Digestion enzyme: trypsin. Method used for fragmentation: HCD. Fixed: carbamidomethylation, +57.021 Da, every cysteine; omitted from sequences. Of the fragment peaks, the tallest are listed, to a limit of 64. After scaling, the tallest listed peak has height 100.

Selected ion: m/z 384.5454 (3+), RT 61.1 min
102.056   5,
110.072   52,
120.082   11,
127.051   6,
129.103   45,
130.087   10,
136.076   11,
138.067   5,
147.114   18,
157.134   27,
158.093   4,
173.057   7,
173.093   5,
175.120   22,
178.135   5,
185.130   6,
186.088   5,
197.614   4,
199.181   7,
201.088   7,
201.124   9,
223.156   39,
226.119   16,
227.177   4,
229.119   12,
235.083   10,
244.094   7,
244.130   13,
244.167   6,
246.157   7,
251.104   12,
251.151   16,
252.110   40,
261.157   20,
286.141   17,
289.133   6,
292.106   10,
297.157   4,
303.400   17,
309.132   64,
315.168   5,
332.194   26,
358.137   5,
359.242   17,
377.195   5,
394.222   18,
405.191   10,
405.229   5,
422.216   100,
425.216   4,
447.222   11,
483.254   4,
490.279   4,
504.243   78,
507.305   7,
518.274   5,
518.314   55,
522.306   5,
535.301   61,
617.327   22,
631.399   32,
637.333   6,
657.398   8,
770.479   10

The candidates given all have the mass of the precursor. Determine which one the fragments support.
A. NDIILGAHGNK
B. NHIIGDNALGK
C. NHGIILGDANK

Option C.

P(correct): 99%
Annotation: 422.22 b4, 504.24 y5, 309.13 b3, 535.30 b5, 110.07 immonium H, 129.10 y1-H2O, 252.11 b2, 332.19 y3, 617.33 y6, 261.16 y2, 147.11 y1, 394.22 a4, 286.14 internal LGD, 244.13 y2-NH3, 447.22 y4, 130.09 y1-NH3, 405.19 b4-NH3, 292.11 b3-NH3, 235.08 b2-NH3, 507.31 a5, 199.18 internal II-CO, 244.09 internal GDA, 173.06 internal GD, 518.27 b5-NH3, 186.09 internal AN, 315.17 y3-NH3, 358.14 internal GDAN, 158.09 internal AN-CO, 227.18 internal II